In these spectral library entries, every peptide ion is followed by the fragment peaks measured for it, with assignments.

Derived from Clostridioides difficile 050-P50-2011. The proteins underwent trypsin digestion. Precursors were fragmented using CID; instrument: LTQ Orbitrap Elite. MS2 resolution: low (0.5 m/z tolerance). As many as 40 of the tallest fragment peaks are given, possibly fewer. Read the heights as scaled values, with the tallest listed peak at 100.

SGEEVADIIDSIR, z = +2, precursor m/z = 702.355
375.3 | 15 <y3>; 490.3 | 41 <y4>; 502.2 | 25 <b5>; 555.4 | 17 <b6-H2O>; 573.4 | 25 <b6>; 603.4 | 64 <y5>
604.6 | 12 <y5 iso1>; 640.6 | 12; 645.2 | 17; 657.9 | 16; 670.3 | 20 <b7-H2O>; 671.2 | 15
676.1 | 13; 678.3 | 16; 679.5 | 16; 680.5 | 13; 681.5 | 13; 683.8 | 21
684.7 | 31; 685.5 | 13; 687.6 | 20; 690.1 | 15; 691.0 | 18; 693.2 | 36 <p-H2O++>
716.7 | 14; 801.4 | 34 <b8>; 802.5 | 14 <b8 iso1>; 818.9 | 12; 831.6 | 76 <y7>; 832.6 | 20 <y7 iso1>
859.3 | 14; 896.6 | 16; 902.6 | 100 <y8>; 903.6 | 45 <y8 iso1>; 914.7 | 33 <b9>; 915.7 | 13 <b9 iso1>
952.1 | 14; 1001.7 | 23 <y9>; 1002.8 | 12 <y9 iso1>; 1029.7 | 15
P(correct): 0.99

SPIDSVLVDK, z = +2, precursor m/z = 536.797
185.1 | 9 <b2>; 229.2 | 7; 262.2 | 12 <y2>; 281.1 | 37; 282.1 | 11; 298.1 | 12
361.4 | 10 <y3>; 413.3 | 21 <b4>; 435.9 | 12 <y8-H2O++>; 445.0 | 19 <y8++>; 474.4 | 13 <y4>; 486.5 | 19
493.5 | 100 <y9++>; 494.4 | 7; 503.1 | 35; 504.2 | 25; 506.7 | 8; 515.9 | 6
518.3 | 21; 519.2 | 64; 520.3 | 22; 524.6 | 14; 525.4 | 7; 527.7 | 69 <p-H2O++>
528.4 | 30; 573.5 | 11 <y5>; 581.5 | 7 <b6-H2O>; 660.5 | 46 <y6>; 661.6 | 12 <y6 iso1>; 674.3 | 9
686.6 | 8; 694.6 | 8; 712.3 | 10; 718.6 | 9; 775.5 | 96 <y7>; 776.5 | 39 <y7 iso1>
811.6 | 15 <b8>; 888.6 | 62 <y8>; 889.6 | 31 <y8 iso1>; 926.5 | 7 <b9>
P(correct): 0.99

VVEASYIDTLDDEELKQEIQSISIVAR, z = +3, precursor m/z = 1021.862
545.4 | 19 <y5>; 686.7 | 10 <y12++>; 745.5 | 14 <y7>; 746.6 | 7 <y7 iso1>; 762.4 | 7 <b7>; 873.6 | 25 <y8>
874.6 | 13 <y8 iso1>; 929.8 | 9 <y16++>; 950.3 | 9; 956.3 | 9 <y25+++>; 986.9 | 30 <y17++ or y9>; 987.8 | 34
1044.4 | 9; 1094.4 | 25 <y19++>; 1095.3 | 10; 1096.4 | 10 <b19++>; 1143.0 | 11; 1151.9 | 91 <y20++>
1152.8 | 40; 1160.5 | 7 <b20++>; 1199.5 | 9; 1208.5 | 100 <y21++>; 1209.4 | 45; 1251.4 | 15 <b22-H2O++>
1252.4 | 10; 1260.4 | 13 <b22++>; 1290.0 | 56 <y22++>; 1290.9 | 32; 1303.9 | 10 <b23++>; 1333.6 | 61 <y23++>
1334.4 | 32; 1351.5 | 7 <b24-H2O++>; 1360.4 | 19 <b24++>; 1369.1 | 35 <y24++>; 1370.0 | 23; 1410.1 | 12 <b25++>
1424.6 | 10; 1425.5 | 11; 1433.6 | 56 <y25++>; 1434.5 | 44
P(correct): 0.99